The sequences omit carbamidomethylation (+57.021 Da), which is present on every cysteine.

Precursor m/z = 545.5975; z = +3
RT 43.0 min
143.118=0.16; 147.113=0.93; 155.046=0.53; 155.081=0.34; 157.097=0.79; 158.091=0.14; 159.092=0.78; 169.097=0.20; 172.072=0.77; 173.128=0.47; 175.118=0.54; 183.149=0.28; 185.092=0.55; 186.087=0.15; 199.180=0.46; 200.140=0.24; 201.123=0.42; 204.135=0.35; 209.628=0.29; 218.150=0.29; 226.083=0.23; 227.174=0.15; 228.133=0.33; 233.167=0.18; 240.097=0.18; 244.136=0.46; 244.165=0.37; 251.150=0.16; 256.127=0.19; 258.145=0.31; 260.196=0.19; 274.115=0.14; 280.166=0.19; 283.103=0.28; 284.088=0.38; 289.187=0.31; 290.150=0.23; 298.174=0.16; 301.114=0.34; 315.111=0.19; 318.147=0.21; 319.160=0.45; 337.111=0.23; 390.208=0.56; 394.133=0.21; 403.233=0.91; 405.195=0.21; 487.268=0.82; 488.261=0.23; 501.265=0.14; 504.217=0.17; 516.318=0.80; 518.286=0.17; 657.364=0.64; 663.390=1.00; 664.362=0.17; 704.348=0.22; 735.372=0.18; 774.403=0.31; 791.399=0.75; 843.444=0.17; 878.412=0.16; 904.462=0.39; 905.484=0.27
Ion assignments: 175.118 y1 +R; 390.208 y4 +GAS; 487.268 y5 +P; 244.136 y5²⁺; 657.364 y7 +LG; 843.444 y8 +W; 228.133 b3 +GGL; 158.091 y1-NH3; 200.140 a3; 258.145 GLS internal; 315.111 CPG internal; 318.147 PGY internal; 159.092 imm W
Possible peptides:
1. GGLSCPGYWLGPGASR 0.90
Modified residues: only the fixed ones
Theoretical neutral mass: 1633.7671 Da
Error: +2.2 ppm
Explained intensity: 23%
Backbone bonds with an ion: 6 of 15
Protein match: Transmembrane protein 89 (TMEM89, A2RUT3)
Protein positions: 50-65
Neutral mass: 1633.771 Da
Residues whose order the peaks leave open: G1-L3, S4-Y8, L10-G11, G13-S15

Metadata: Taxonomy: Homo sapiens. Protease for the digest: trypsin. Spectra from Q Exactive HF.